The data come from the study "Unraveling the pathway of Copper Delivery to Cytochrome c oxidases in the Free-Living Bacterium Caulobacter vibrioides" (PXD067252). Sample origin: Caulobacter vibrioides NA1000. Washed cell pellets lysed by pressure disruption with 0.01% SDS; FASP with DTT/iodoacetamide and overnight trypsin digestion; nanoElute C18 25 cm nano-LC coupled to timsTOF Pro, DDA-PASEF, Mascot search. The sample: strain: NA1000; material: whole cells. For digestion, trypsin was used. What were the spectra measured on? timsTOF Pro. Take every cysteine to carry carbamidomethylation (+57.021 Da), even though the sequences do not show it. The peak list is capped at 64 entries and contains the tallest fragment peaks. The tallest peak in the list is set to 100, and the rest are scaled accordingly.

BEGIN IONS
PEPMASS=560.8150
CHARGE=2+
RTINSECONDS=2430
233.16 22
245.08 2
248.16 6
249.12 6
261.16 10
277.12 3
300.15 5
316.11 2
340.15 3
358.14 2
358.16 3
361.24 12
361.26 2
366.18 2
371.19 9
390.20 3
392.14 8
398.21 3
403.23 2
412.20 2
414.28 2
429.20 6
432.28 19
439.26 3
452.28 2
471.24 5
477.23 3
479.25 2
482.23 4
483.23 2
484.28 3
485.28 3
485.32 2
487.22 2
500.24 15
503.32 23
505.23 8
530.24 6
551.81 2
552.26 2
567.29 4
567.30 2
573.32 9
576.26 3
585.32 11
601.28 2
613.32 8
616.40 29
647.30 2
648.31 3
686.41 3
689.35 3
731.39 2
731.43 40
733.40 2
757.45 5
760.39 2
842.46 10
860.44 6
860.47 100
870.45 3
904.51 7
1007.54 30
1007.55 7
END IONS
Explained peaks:
* 248.16 = y2
* 361.24 = y3
* 432.28 = y4
* 503.32 = y5
* 616.40 = y6
* 731.43 = y7
* 860.47 = y8
* 1007.54 = y9
* 261.16 = b2
* 390.20 = b3
* 505.23 = b4
* 689.35 = b6
* 760.39 = b7
* 414.28 = y4-H2O
* 485.32 = y5-H2O
* 842.46 = y8-H2O
* 487.22 = b4-H2O
* 233.16 = a2
* 477.23 = a4
* 551.81 = precursor-H2O++
* 245.08 = int(ED)
* 249.12 = int(FE-CO)
* 277.12 = int(FE)
* 340.15 = int(EDL-H2O)
* 358.16 = int(EDL)
* 371.19 = int(DLAA)
* 392.14 = int(FED)
* 429.20 = int(EDLA)
Match: LFEDLAALTK, 99%
Modified residues: none
Theoretical neutral mass: 1119.6176 Da
Error: -1.9 ppm
Explained intensity: 72%
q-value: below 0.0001
Protein match: Methyltransferase (CCNA_01246, A0A0H3C7H4)
Protein positions: 224-233
Taxon: Caulobacter vibrioides
Order not shown by the fragments: T9-K10
Likely also present: AFFALPVETK [z=2] - b3 366.18, y5 573.32, y6 686.41, y7 757.45, y8 904.51